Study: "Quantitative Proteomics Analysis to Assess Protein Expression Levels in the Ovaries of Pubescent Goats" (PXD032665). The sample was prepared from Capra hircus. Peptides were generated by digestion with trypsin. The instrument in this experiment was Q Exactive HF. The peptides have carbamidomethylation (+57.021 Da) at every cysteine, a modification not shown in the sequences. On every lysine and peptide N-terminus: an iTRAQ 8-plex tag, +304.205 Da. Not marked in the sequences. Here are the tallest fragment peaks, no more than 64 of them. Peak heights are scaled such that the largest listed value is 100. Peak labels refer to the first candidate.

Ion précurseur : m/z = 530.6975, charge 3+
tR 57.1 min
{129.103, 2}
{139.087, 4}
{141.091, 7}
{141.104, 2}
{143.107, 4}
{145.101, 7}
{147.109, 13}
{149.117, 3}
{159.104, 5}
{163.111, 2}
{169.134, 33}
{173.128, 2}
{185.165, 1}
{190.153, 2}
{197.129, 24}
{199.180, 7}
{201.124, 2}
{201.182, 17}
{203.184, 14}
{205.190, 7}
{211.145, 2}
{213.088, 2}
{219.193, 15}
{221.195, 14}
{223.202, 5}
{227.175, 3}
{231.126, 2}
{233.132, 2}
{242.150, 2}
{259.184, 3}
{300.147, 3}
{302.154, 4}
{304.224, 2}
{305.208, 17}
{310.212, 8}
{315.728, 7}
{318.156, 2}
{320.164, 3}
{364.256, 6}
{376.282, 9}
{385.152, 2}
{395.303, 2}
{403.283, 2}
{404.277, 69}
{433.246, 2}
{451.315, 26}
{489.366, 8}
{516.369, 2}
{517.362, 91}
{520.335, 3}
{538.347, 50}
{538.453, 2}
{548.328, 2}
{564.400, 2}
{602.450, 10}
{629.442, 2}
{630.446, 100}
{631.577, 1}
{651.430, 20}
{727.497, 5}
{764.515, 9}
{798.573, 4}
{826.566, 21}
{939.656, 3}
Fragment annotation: y(1) +K (451.315); y(2) +S (538.347); y(3) +L (651.430); y(4) +L (764.515); b(1) +V (404.277); b(2) +L (517.362); b(3) +L (630.446); b(4) +P (727.497); b(5) +V (826.566); b(6) +L (939.656); y(2)-H2O (520.335); a(1) (376.282); a(2) (489.366); a(3) (602.450); a(5) (798.573); internal PV-CO (169.134); internal LS-CO (173.128); internal PV (197.129); internal LL-CO (199.180); internal LS (201.124); internal LL (227.175); internal LPV (310.212); intact tag (305.208)
Rank 1: VLLPVLLSK (confidence 99%)
Modifications: only the fixed ones | Elemental formula: C62[13C]14H136N16[15N]2O17 | Share of listed intensity explained: 74% | Bonds covered: 8 of 8 | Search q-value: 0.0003 | Protein: Syntaxin binding protein 3 (STXBP3, A0A452EAT9) | Protein's organism: Capra hircus | Order taken from the database: none